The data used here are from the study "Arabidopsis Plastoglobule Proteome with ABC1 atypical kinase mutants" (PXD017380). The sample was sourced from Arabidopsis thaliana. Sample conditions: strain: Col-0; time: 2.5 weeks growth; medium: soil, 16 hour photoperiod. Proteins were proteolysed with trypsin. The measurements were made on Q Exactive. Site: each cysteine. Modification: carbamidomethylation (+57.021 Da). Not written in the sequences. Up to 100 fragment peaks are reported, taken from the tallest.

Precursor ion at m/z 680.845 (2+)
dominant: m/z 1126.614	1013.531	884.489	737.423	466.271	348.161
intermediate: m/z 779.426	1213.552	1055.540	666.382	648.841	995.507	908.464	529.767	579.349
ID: SM[+15.9949]IEFASIYGVK 99%
Molecular formula: C62H97N13O19S
Explained intensity: 80%
Backbone bonds with an ion: 7 of 11
Order not fixed by the main ion series: S1-M2, Y9-K12
Peak labels: 466.271 -> y4; 579.349 -> y5; 666.382 -> y6; 737.423 -> y7; 884.489 -> y8; 1013.531 -> y9; 1126.614 -> y10; 348.161 -> b3; 995.507 -> y9-H2O